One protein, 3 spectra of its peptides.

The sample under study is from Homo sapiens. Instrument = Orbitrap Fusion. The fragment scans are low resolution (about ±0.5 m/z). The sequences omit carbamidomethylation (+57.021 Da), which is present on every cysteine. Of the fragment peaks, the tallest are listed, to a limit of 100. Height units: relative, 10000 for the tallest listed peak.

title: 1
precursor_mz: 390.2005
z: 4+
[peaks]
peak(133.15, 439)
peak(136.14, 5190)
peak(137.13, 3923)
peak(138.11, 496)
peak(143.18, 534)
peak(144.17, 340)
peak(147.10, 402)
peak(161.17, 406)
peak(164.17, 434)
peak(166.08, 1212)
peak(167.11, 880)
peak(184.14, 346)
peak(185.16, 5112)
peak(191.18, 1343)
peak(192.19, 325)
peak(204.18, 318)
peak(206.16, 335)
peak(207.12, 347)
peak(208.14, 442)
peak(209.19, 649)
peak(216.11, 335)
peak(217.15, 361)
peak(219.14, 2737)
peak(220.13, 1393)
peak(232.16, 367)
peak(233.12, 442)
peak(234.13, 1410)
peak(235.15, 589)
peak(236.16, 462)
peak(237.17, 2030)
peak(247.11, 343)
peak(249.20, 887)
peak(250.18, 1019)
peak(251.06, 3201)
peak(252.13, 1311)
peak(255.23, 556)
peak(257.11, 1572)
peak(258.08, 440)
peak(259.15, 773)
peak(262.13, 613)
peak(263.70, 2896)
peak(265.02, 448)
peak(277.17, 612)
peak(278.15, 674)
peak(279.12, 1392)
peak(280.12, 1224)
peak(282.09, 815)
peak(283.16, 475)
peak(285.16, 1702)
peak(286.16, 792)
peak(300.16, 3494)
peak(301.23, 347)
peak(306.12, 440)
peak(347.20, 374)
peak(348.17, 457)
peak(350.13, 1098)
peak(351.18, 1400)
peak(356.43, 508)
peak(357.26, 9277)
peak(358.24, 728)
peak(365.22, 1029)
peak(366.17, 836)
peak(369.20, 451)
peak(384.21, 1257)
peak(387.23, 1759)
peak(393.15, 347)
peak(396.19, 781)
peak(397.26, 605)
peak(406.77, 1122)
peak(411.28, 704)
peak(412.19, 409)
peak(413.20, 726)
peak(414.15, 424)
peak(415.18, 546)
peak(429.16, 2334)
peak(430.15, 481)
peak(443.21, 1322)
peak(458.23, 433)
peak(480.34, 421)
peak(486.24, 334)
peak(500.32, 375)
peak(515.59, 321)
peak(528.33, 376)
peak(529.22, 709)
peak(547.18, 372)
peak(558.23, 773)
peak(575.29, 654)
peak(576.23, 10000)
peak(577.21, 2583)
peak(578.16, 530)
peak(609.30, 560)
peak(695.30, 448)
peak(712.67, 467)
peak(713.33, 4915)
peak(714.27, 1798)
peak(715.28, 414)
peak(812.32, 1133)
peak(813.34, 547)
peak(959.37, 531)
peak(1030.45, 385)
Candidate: LK[Label:13C(6)15N(2)]DYAFVHFEDR[Label:13C(6)15N(4)] [99%]
Peaks accounted for:
| m/z | ion |
|---|---|
| 136.14 | immonium Y |
| 185.16 | y1 |
| 232.16 | b2-H2O |
| 250.18 | b2 |
| 282.09 | y2-H2O |
| 300.16 | y2 |
| 347.20 | b3-H2O |
| 357.26 | y5++ |
| 365.22 | b3 |
| 406.77 | y6++ |
| 429.16 | y3 |
| 430.15 | y3 13C |
| 480.34 | y7++ |
| 528.33 | b4 |
| 558.23 | y4-H2O |
| 576.23 | y4 |
| 577.21 | y4 13C |
| 695.30 | y5-H2O |
| 713.33 | y5 |
| 714.27 | y5 13C |
| 812.32 | y6 |
| 813.34 | y6 13C |
| 959.37 | y7 |
| 1030.45 | y8 |

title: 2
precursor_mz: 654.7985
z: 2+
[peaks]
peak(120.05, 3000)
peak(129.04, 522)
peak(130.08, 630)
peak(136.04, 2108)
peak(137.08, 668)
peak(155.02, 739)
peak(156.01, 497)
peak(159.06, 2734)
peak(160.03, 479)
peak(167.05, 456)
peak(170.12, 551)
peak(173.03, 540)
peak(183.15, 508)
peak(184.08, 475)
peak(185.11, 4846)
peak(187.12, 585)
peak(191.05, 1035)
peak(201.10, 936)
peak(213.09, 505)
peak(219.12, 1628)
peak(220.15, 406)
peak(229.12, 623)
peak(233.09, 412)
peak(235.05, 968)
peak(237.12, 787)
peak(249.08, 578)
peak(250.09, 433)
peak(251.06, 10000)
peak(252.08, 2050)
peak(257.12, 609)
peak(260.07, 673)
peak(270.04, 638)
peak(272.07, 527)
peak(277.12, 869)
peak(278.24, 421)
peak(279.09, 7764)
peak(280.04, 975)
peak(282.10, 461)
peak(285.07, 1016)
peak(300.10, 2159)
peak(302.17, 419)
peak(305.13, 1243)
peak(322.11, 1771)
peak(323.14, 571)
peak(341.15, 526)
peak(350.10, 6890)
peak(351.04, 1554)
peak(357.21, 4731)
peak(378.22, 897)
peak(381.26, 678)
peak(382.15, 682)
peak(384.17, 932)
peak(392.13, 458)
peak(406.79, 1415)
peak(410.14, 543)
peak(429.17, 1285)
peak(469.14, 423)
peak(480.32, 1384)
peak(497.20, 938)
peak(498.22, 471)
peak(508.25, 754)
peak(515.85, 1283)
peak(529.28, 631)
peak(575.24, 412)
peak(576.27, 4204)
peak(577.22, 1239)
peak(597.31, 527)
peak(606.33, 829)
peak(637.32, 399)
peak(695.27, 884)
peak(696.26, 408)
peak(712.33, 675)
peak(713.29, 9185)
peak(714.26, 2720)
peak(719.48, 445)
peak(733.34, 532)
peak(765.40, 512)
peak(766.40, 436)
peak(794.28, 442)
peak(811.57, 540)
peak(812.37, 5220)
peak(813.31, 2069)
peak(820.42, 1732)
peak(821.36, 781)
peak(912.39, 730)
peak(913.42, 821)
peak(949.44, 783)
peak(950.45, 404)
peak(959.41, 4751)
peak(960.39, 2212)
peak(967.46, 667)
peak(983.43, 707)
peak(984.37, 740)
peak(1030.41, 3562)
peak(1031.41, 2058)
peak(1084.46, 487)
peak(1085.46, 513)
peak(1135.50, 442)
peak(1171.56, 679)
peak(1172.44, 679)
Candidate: DYAFVHFEDR[Label:13C(6)15N(4)] [99%]
Peaks accounted for:
| m/z | ion |
|---|---|
| 120.05 | immonium F |
| 136.04 | immonium Y |
| 167.05 | y1-H2O |
| 185.11 | y1 |
| 251.06 | a2 |
| 279.09 | b2 |
| 282.10 | y2-H2O |
| 300.10 | y2 |
| 322.11 | a3 |
| 350.10 | b3 |
| 351.04 | b3 13C |
| 357.21 | y5++ |
| 406.79 | y6++ |
| 429.17 | y3 |
| 469.14 | a4 |
| 480.32 | y7++ |
| 497.20 | b4 |
| 515.85 | y8++ |
| 576.27 | y4 |
| 577.22 | y4 13C |
| 695.27 | y5-H2O |
| 713.29 | y5 |
| 714.26 | y5 13C |
| 733.34 | b6 |
| 794.28 | y6-H2O |
| 812.37 | y6 |
| 813.31 | y6 13C |
| 959.41 | y7 |
| 960.39 | y7 13C |
| 1030.41 | y8 |
| 1031.41 | y8 13C |

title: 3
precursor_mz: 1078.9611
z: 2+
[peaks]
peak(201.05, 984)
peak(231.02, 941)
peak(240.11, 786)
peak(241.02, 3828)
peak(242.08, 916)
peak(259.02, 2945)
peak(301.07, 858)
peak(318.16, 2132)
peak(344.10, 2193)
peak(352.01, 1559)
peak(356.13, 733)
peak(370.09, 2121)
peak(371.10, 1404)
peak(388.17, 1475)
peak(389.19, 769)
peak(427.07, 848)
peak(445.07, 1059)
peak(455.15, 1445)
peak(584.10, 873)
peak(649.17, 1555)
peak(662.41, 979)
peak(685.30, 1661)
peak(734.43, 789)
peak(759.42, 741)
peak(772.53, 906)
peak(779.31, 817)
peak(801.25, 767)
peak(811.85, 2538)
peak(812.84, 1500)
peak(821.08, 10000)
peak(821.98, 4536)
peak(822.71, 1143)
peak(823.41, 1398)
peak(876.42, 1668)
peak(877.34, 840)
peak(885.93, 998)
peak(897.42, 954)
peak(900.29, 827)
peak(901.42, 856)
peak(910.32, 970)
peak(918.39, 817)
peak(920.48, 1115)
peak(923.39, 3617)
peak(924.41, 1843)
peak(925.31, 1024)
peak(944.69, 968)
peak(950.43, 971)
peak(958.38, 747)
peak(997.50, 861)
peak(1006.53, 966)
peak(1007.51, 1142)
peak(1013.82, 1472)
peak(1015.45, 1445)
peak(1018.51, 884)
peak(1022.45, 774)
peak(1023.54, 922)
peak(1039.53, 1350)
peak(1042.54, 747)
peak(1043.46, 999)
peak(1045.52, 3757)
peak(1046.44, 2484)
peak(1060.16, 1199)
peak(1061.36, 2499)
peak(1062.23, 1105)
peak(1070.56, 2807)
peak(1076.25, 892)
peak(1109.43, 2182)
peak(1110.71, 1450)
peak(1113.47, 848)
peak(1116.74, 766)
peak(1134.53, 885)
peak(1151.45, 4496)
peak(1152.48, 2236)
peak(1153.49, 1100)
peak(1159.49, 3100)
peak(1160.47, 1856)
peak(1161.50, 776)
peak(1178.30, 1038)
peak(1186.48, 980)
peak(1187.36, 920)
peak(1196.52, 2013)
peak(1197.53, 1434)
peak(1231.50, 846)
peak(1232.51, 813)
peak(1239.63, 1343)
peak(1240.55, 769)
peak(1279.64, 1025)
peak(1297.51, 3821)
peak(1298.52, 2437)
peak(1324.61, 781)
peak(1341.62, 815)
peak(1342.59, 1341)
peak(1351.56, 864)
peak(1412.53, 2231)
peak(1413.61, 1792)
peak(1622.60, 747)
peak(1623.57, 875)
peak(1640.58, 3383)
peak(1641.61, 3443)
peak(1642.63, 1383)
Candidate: EEEEPMDTSSVTHTEHYK[Label:13C(6)15N(2)] [99%]
Peaks accounted for:
| m/z | ion |
|---|---|
| 231.02 | a2 |
| 241.02 | b2-H2O |
| 259.02 | b2 |
| 301.07 | y2-NH3 |
| 318.16 | y2 |
| 370.09 | b3-H2O |
| 388.17 | b3 |
| 455.15 | y3 |
| 584.10 | y4 |
| 649.17 | y11++ |
| 685.30 | y5 |
| 772.53 | y13++ |
| 821.08 | y14++ |
| 923.39 | y7 |
| 924.41 | y7 13C |
| 1022.45 | y8 |
| 1109.43 | y9 |
| 1196.52 | y10 |
| 1197.53 | y10 13C |
| 1297.51 | y11 |
| 1298.52 | y11 13C |
| 1412.53 | y12 |
| 1413.61 | y12 13C |
| 1622.60 | y14-H2O |
| 1623.57 | y14-NH3 |
| 1640.58 | y14 |
| 1641.61 | y14 13C |

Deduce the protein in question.
Heterogeneous nuclear ribonucleoprotein R (HNRNPR, O43390).

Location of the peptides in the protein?
EEEEPMDTSSVTHTEHYK (14-31), LKDYAFVHFEDR (373-384), DYAFVHFEDR (375-384).

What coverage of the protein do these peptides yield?
Of the 633 residues in the protein, the peptides cover 30, or 5%.